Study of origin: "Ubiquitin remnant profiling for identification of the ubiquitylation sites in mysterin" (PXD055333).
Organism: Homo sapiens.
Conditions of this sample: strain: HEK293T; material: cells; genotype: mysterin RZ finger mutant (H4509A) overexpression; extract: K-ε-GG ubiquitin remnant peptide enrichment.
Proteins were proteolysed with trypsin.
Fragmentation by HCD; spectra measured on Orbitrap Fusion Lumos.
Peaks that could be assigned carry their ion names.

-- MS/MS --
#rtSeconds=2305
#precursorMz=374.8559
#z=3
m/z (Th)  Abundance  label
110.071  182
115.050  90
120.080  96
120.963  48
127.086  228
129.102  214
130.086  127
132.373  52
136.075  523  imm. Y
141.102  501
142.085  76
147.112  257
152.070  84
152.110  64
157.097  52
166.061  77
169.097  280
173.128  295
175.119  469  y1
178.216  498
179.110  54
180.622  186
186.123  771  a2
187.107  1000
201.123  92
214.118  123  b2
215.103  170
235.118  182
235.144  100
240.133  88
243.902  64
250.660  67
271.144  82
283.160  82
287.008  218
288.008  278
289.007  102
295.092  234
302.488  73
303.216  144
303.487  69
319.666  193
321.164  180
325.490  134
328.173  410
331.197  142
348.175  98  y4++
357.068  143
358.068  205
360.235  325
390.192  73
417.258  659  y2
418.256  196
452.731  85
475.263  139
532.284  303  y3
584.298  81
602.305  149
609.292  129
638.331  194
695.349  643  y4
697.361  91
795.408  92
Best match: NVDVYDK(gg)R (0.98)
Modified residues: a diglycine remnant of ubiquitin on K7 | Formula: C47H75N15O17 | Calculated mass: 1121.5465 Da | Error: -0.6 ppm | Bond coverage: 5 of 7 | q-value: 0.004 | From protein: Eukaryotic translation initiation factor 4 gamma 2 (EIF4G2, P78344) | Location: 181-188 | Residues whose order the peaks leave open: N1-V2, D3-V4